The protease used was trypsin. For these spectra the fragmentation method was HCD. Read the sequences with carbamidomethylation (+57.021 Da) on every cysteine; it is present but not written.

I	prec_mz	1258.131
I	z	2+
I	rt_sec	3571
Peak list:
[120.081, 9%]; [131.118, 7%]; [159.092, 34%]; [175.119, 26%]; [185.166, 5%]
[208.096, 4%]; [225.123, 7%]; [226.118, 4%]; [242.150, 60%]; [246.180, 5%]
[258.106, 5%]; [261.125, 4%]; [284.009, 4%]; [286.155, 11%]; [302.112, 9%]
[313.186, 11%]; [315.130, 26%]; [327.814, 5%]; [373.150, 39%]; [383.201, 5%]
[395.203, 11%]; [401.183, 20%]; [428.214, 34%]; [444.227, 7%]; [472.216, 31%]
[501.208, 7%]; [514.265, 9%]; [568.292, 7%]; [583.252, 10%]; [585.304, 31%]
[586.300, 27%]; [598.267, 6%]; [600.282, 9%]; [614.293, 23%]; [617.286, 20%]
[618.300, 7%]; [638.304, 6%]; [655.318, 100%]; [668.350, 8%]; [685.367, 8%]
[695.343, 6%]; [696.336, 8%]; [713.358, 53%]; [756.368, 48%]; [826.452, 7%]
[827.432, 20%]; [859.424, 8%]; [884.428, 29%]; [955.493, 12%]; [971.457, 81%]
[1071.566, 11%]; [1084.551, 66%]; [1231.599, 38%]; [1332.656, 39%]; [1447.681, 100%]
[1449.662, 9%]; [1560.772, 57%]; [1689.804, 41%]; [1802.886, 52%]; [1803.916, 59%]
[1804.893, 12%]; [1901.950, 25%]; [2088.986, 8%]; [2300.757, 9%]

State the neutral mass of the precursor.
Applying (m/z − 1.00728) × 2 yields 2514.247 Da.

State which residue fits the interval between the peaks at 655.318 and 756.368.
The gap equals 101.050 and corresponds to threonine (T), which has a residue mass of 101.048.

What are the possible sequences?
LQADWVLEIDTFLSQTPYGYR
Match probability: 0.99

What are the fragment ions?
120.081 immonium F, 159.092 immonium W, 175.119 y1, 225.123 b2-NH3, 242.150 b2, 261.125 internal PY, 286.155 internal WV, 302.112 internal DW, 313.186 b3, 315.130 internal QAD, 373.150 internal ADW, 395.203 y3, 401.183 internal DWV, 428.214 b4, 472.216 internal ADWV, 501.208 internal QADW, 514.265 internal DWVL, 586.300 a5, 614.293 b5, 638.304 y5-NH3, 655.318 y5, 685.367 a6, 695.343 b6-H2O, 696.336 b6-NH3, 713.358 b6, 756.368 y6, 826.452 b7, 884.428 y7, 955.493 b8, 971.457 y8, 1084.551 y9, 1231.599 y10, 1332.656 y11, 1447.681 y12, 1560.772 y13, 1689.804 y14, 1802.886 y15, 1901.950 y16